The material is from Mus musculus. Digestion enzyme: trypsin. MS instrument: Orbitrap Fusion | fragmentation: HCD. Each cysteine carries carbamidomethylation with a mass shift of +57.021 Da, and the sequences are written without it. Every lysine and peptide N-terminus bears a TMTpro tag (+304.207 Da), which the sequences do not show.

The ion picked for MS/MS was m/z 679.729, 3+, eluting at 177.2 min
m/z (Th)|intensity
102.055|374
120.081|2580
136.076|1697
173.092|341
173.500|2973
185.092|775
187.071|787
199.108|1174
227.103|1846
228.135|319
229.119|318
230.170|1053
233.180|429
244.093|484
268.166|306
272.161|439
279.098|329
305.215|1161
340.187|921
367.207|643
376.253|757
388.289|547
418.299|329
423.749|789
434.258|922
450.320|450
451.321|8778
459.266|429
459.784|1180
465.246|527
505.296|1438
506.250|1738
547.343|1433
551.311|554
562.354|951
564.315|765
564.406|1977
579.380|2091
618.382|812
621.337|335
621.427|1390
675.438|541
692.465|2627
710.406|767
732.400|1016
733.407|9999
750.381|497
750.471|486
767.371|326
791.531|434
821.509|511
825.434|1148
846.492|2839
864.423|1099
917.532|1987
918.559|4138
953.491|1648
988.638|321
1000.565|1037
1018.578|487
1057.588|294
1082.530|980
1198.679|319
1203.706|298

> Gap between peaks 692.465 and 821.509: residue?
Gap: 129.044 | Match: glutamate (E) | Residue mass: 129.043

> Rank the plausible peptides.
AELDIATTPELQK
Probability: 99%

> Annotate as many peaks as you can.
Imm-E (102.055); AT internal (173.092); TP internal (199.108); PE internal (227.103); LD internal (229.119); whole tag (305.215); PEL internal (340.187); b(1) (376.253); y(1) (451.321); y(5)²⁺ (459.784); b(2) (505.296); y(2)-NH3 (562.354); y(2) (579.380); b(3) (618.382); y(3)-NH3 (675.438); y(3) (692.465); y(10)²⁺ (710.406); b(4) (733.407); y(4) (821.509); b(5) (846.492); b(6) (917.532); y(5) (918.559); b(7)-H2O (1000.565); b(7) (1018.578)
Probable co-eluting peptide: EIYDQFGEEGLK, 3+, precursor 679.37. Ions: b(2) (547.343); y(2) (564.406); y(3) (621.427); y(4) (750.471); b(4) (825.434); b(5) (953.491)